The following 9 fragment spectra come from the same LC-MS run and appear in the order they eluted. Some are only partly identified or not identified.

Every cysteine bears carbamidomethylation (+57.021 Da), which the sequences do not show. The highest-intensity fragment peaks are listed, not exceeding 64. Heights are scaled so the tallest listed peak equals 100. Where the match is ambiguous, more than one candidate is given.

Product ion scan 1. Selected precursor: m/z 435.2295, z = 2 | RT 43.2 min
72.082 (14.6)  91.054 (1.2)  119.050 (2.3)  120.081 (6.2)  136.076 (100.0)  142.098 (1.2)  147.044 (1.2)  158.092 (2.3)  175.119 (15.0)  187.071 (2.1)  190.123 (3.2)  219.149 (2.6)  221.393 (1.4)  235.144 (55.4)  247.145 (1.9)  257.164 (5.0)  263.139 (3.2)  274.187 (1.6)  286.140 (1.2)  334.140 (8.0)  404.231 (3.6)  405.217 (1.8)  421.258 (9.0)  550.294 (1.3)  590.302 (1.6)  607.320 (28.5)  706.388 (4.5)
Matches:
- YVGEFVR - firm, 99%
Mods: none; Monoisotopic mass: 868.4443 Da; Error: +0.2 ppm; Backbone bonds with an ion: 6 of 6; Observed mass: 868.444 Da
Assignments:
- 175.119: y1
- 274.187: y2
- 421.258: y3
- 550.294: y4
- 607.320: y5
- 706.388: y6
- 263.139: b2
- 158.092: y1-NH3
- 257.164: y2-NH3
- 404.231: y3-NH3
- 235.144: a2
- 187.071: int GE
- 219.149: int FV-CO
- 247.145: int FV
- 286.140: int VGE
- 334.140: int GEF
- 72.082: imm V
- 120.081: imm F
- 136.076: imm Y

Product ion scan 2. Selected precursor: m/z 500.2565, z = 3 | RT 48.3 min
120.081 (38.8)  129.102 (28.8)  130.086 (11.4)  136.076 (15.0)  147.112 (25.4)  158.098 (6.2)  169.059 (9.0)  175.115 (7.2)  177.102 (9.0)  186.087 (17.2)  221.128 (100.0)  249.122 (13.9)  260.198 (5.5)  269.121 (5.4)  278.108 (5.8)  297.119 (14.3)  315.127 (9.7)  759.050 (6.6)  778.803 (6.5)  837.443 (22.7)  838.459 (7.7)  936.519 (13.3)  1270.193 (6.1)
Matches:
- TFEGQVGKDNYLK - good, 90%
Mods: none; Monoisotopic mass: 1497.7464 Da; Error: +0.9 ppm; Backbone bonds with an ion: 5 of 12; Observed mass: 1497.748 Da
Assignments:
- 147.112: y1
- 260.198: y2
- 837.443: y7
- 936.519: y8
- 249.122: b2
- 129.102: y1-H2O
- 130.086: y1-NH3
- 221.128: a2
- 186.087: int GQ
- 297.119: int EGQ-H2O
- 315.127: int EGQ
- 120.081: imm F
- 136.076: imm Y

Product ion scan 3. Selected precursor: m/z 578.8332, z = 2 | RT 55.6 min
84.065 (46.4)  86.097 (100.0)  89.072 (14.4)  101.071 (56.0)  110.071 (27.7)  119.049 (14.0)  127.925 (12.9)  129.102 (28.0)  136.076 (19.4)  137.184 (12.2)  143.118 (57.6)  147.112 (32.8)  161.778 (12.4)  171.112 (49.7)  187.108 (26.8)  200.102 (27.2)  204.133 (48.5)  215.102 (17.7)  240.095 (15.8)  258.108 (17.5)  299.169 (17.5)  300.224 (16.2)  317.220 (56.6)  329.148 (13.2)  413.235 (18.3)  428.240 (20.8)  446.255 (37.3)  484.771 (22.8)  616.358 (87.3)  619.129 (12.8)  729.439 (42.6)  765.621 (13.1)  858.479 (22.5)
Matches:
- VAQEIGIELGK - firm, 99%
Mods: none; Monoisotopic mass: 1155.6499 Da; Error: +1.6 ppm; Backbone bonds with an ion: 8 of 10; Observed mass: 1155.652 Da
Assignments:
- 147.112: y1
- 204.133: y2
- 317.220: y3
- 446.255: y4
- 616.358: y6
- 729.439: y7
- 858.479: y8
- 171.112: b2
- 299.169: b3
- 129.102: y1-H2O
- 187.108: y2-NH3
- 428.240: y4-H2O
- 484.771: y9-H2O++
- 143.118: a2
- 200.102: int AQ
- 240.095: int QE-H2O
- 258.108: int QE
- 413.235: int EIGI
- 86.097: imm L/I
- 101.071: imm Q

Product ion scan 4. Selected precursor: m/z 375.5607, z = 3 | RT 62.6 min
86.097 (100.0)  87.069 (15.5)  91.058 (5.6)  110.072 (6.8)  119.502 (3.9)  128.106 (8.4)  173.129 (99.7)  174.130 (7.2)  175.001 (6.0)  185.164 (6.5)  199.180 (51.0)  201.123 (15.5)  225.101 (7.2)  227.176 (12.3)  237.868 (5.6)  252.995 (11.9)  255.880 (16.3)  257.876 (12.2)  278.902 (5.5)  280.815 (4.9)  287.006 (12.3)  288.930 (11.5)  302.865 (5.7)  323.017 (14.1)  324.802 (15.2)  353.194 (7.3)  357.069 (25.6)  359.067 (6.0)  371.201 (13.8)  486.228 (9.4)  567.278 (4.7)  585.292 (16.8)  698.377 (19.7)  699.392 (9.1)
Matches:
- SLLILVDHSK - firm, 99%
Mods: none; Monoisotopic mass: 1123.6601 Da; Error: +0.1 ppm; Backbone bonds with an ion: 5 of 9; Observed mass: 1123.660 Da
Assignments:
- 371.201: y3
- 486.228: y4
- 585.292: y5
- 698.377: y6
- 201.123: b2
- 353.194: y3-H2O
- 567.278: y5-H2O
- 173.129: a2
- 199.180: int LL-CO
- 227.176: int LL
- 86.097: imm L/I
- 110.072: imm H
- 174.130: a2 isotope

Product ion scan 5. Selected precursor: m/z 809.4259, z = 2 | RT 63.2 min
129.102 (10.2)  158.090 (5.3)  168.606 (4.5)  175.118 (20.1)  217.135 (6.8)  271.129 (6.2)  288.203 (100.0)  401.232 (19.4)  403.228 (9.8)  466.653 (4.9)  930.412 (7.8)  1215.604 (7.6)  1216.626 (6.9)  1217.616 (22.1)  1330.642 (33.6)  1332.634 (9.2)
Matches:
- LMRPPYGAITDDIR - good, 90%
Mods: none; Monoisotopic mass: 1616.8345 Da; Error: +1.7 ppm; Backbone bonds with an ion: 4 of 13; Observed mass: 1616.837 Da
Assignments:
- 175.118: y1
- 288.203: y2
- 403.228: y3
- 1217.616: y11
- 401.232: b3
- 1215.604: b11
- 1330.642: b12
- 158.090: y1-NH3
- 217.135: a2

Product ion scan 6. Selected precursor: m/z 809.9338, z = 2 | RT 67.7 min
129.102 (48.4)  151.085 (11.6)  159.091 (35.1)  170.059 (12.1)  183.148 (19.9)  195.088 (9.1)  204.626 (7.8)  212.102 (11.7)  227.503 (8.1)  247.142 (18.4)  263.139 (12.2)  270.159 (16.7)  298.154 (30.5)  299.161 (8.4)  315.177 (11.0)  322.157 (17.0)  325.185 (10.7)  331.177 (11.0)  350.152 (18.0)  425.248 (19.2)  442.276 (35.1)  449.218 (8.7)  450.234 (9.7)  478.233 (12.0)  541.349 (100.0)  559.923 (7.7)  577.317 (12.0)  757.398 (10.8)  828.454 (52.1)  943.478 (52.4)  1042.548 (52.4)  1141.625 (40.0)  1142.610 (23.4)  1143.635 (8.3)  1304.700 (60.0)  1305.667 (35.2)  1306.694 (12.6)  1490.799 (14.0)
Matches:
- KWYVVDATDVPLGR - firm, 99%
Mods: none; Monoisotopic mass: 1617.8515 Da; Error: +1.0 ppm; Backbone bonds with an ion: 7 of 13; Observed mass: 1617.853 Da
Assignments:
- 442.276: y4
- 541.349: y5
- 828.454: y8
- 943.478: y9
- 1042.548: y10
- 1141.625: y11
- 1304.700: y12
- 315.177: b2
- 577.317: b4
- 425.248: y4-NH3
- 298.154: b2-NH3
- 263.139: int YV
- 350.152: int WY
- 449.218: int WYV
- 159.091: imm W

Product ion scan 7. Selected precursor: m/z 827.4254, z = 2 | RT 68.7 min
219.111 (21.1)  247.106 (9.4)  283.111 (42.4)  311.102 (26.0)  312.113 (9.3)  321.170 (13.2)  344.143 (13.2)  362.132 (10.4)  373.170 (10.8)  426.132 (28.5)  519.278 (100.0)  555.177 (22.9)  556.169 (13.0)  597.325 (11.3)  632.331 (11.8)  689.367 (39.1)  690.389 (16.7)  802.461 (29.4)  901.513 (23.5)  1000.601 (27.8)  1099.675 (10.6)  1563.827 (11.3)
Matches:
- M[+15.9949]YDEVVVLGLPTSSK - good, 90%
Mods: oxidation on M1; Monoisotopic mass: 1652.8331 Da; Error: +1.9 ppm; Backbone bonds with an ion: 6 of 14; Observed mass: 1652.836 Da
Assignments:
- 519.278: y5
- 802.461: y8
- 1000.601: y10
- 1099.675: y11
- 311.102: b2
- 426.132: b3
- 555.177: b4
- 247.106: b2-CH4SO
- 362.132: b3-CH4SO
- 283.111: a2
- 344.143: int DEV
- 373.170: int PTSS

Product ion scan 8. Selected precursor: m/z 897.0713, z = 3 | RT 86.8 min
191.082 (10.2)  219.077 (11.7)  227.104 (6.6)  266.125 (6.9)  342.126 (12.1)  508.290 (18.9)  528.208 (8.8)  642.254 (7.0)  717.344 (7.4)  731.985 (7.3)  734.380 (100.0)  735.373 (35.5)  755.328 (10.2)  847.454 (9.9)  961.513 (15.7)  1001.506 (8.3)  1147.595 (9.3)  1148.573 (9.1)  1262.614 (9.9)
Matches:
- SMMTYLSEGSNPEDWNIPEGLYR - tentative, 45%
- SMMTYLSEGSNPEDWNIPEGIYR - tentative, 45%
Mass alone cannot separate the I and L versions.
Observed mass: 2688.192 Da
Assignments (top candidate):
- 508.290: y4
- 734.380: y6
- 847.454: y7
- 961.513: y8
- 1147.595: y9
- 1262.614: y10
- 219.077: b2
- 717.344: y6-NH3
- 191.082: a2
- 227.104: int PE
- 342.126: int PED
- 528.208: int PEDW
- 642.254: int PEDWN

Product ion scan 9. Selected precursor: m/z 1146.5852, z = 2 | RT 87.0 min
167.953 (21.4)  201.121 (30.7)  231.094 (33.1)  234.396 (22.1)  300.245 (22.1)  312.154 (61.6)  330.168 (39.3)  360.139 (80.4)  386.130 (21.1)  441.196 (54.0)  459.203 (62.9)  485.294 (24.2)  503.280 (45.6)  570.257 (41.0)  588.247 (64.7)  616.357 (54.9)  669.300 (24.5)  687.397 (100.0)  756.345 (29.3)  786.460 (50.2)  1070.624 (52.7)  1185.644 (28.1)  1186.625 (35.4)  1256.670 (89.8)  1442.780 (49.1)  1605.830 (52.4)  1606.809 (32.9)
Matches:
- DLTEEVYSVADGQVVALEQVK - firm, 99%
Mods: none; Monoisotopic mass: 2291.1533 Da; Error: +1.1 ppm; Backbone bonds with an ion: 12 of 20; Observed mass: 2291.156 Da
Assignments:
- 503.280: y4
- 616.357: y5
- 687.397: y6
- 786.460: y7
- 1070.624: y10
- 1185.644: y11
- 1256.670: y12
- 1442.780: y14
- 1605.830: y15
- 330.168: b3
- 459.203: b4
- 588.247: b5
- 312.154: b3-H2O
- 441.196: b4-H2O
- 669.300: b6-H2O
- 201.121: a2
- 231.094: int TE
- 360.139: int TEE

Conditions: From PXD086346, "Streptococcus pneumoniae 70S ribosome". Origin (species): Streptococcus pneumoniae TIGR4. The sample: strain: TIGR4; material: purified 70S ribosome; genotype: wild type; extract: in-gel trypsin digest, three gel slices. Digestion of the proteins employed trypsin. The instrument in this experiment was Q Exactive HF.